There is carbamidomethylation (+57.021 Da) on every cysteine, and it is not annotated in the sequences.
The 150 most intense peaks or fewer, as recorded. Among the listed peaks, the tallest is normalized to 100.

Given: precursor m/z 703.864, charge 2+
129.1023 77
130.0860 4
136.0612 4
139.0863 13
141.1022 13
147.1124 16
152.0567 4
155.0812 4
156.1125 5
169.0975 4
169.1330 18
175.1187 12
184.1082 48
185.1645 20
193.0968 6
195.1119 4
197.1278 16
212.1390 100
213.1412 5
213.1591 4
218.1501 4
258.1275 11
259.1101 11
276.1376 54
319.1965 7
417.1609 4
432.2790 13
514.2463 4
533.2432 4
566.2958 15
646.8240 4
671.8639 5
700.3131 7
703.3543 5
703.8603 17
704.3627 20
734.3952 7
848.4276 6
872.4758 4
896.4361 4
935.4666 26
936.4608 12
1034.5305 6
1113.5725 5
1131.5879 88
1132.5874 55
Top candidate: M[Oxidation]KPVSTEADLTAK [0.99]
PTMs: oxidation on M1; Chemical formula: C59H103N15O22S; Monoisotopic mass: 1405.7123 Da; Cleavages seen: 8 of 12; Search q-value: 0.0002; Protein: ABC transporter domain-containing protein (PANT1444_LOCUS2853, A0A7S0E382); Position in protein: 110-122; Order taken from the database: M1-K2, T6-D9
Ions assigned:
y1	147.1124
y2	218.1501
y3	319.1965
y4	432.2790
y8	848.4276
y9	935.4666
y10	1034.5305
y11	1131.5879
y11(2+)	566.2958
b2	276.1376
y1-18	129.1023
y1-17	130.0860
y11-18	1113.5725
b2-64	212.1390
b2-18	258.1275
b2-17	259.1101
precursor-64(2+)	671.8639
precursor(2+)	703.8603
int(PV-28)	169.1330
int(PV)	197.1278
int(TEAD)	417.1609
int(PVSTE)	514.2463
b2-64 13C	213.1412
precursor(2+) 13C	704.3627
y11 13C	1132.5874

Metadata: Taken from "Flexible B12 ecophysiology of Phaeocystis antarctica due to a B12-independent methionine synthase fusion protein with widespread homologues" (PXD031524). The sample analysed here came from Phaeocystis antarctica. Proteolysis: trypsin. Mass spectrometer used: Q Exactive.